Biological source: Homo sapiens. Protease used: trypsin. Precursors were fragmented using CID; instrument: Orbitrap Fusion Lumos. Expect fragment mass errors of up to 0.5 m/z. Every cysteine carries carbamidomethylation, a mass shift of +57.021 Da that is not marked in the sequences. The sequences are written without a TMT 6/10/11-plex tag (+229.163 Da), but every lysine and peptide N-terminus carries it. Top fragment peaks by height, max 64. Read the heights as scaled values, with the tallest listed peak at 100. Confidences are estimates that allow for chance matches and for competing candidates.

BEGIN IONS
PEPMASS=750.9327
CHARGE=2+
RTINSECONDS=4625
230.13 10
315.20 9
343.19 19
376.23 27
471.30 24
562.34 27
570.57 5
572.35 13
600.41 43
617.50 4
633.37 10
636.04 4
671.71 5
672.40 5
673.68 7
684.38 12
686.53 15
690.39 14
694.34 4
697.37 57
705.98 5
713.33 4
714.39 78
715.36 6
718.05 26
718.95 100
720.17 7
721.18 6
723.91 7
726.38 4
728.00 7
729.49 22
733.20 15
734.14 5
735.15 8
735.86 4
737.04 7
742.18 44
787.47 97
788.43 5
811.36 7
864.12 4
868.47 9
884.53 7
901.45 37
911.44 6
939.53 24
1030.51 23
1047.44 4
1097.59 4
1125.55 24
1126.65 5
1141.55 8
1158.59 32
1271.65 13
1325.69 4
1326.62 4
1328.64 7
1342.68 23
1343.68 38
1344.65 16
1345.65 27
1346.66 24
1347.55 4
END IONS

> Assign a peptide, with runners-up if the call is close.
* LQENPGAWK (0.99)

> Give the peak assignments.
ion	m/z
y1	376.23
y2	562.34
y3	633.37
y4	690.39
y5	787.47
y6	901.45
y7	1030.51
y8	1158.59
b1	343.19
b2	471.30
b3	600.41
b4	714.39
b5	811.36
b6	868.47
b7	939.53
b8	1125.55
y4-H2O	672.40
y6-NH3	884.53
y8-NH3	1141.55
b4-NH3	697.37
a1	315.20
a3	572.35
a7	911.44
a8	1097.59
parent-H2O++	742.18
b4 M+1	715.36
y5 M+1	788.43
b8 M+1	1126.65

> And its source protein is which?
Protein KRBA1 (KRBA1, A5PL33), residues 297 to 305.

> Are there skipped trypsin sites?
The peptide contains none.

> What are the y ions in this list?
y1, y2, y3, y4, y5, y6, y7 and y8.